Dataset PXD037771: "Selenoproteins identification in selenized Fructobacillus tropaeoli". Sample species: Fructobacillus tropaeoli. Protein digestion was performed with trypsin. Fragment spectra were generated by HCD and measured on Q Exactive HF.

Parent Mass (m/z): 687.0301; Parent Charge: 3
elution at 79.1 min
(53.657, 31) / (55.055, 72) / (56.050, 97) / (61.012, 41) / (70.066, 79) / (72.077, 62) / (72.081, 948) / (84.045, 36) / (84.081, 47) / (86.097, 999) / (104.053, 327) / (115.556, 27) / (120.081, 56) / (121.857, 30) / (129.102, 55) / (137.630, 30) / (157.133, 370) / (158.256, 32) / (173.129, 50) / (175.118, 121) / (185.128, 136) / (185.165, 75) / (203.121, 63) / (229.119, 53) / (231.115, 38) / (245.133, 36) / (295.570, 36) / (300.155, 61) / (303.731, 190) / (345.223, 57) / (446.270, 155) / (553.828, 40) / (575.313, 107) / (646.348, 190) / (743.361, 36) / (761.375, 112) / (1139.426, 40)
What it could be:
  AIDESQVVLMVLDAETGIR (prob. 0.99)
Chemical formula: C88H151N23O31S; Monoisotopic mass: 2058.0667 Da; Cleavages seen: 9 of 18; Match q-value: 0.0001; From protein: GTPase Der (der, A0ABM9MLR9); Taxon: Fructobacillus tropaeoli; Precursor neutral mass: 2058.068 Da
Peaks accounted for:
72.081	imm(V)
84.045	imm(E-H2O)
86.097	imm(L/I)
104.053	imm(M)
157.133	a2
175.118	y1
185.128	b2
203.121	int. MV-CO
229.119	int. ID
231.115	int. MV
245.133	int. LM
300.155	b3
345.223	y3
446.270	y4
575.313	y5
646.348	y6
743.361	b7
761.375	y7